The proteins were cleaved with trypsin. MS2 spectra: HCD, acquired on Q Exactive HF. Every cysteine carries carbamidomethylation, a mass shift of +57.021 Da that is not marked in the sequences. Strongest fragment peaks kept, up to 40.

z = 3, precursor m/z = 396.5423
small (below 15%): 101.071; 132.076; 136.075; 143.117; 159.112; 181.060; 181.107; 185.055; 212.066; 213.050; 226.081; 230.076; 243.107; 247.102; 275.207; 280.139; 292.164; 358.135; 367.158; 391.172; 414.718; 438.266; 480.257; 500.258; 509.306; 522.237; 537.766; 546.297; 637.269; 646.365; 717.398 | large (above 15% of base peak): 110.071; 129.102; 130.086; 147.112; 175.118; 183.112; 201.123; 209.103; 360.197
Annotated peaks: 147.112 is y1 +K, 275.207 is y2 +K, 438.266 is y3 +Y, 509.306 is y4 +A, 646.365 is y5 +H, 717.398 is y6 +A, 480.257 is y8²⁺ +NQ, 537.766 is y9²⁺ +D, 129.102 is y1-H2O, 130.086 is y1-NH3, 414.718 is y7-NH3²⁺, 201.123 is a2, 280.139 is internal AHA, 358.135 is internal DNQ, 500.258 is internal HAYK, 101.071 is imm. Q, 110.071 is imm. H, 136.075 is imm. Y
Candidate: LDNQAHAYKK
Confidence: almost certain
Formula: C52H82N16O16; Precursor error: -3.7 ppm; Intensity explained: 62%; Backbone bonds with an ion: 8 of 9; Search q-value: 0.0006; Neutral mass: 1186.605 Da; Order not fixed by the main ion series: N3-Q4